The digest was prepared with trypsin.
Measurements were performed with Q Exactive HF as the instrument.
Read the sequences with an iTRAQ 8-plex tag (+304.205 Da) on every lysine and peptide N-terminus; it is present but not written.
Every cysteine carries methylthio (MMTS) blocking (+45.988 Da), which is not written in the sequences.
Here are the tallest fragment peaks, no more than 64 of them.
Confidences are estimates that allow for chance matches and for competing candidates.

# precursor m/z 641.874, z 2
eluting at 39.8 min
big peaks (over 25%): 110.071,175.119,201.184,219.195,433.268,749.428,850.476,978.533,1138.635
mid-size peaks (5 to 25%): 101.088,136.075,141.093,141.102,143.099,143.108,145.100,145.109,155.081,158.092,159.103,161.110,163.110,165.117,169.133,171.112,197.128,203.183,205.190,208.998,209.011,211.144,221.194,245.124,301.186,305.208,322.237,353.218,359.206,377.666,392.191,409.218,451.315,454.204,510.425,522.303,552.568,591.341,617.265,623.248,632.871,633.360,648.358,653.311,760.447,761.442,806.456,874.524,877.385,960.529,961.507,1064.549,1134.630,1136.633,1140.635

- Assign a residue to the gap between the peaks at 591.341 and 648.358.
  The observed gap, 57.017, agrees with the residue mass of glycine (G), 57.021.

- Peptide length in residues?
  9 residues long.

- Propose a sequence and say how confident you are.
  {"QTGGLLFSR": 0.99}

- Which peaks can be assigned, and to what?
  850.48	y8
175.12	y1
433.27	b1
749.43	y7
761.44	b5
648.36	b4
245.12	y2-NH3
874.52	b6
392.19	y3-NH3
522.30	y4
409.22	y3
633.36	p-NH3++
158.09	y1-NH3
591.34	b3
632.87	p-H2O++

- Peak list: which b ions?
  b1, b3, b4, b5 and b6.

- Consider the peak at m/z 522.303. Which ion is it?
  The peak at m/z 522.303 is assigned to y4, which represents the last 4 residues (LFSR), charge 1+.

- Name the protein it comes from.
  P-type Ca(2+) transporter (CFC21_051829, A0A9R1G8H3), residues 702 to 710 (other genes whose proteins hold it: 3).

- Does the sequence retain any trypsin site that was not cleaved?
  None present.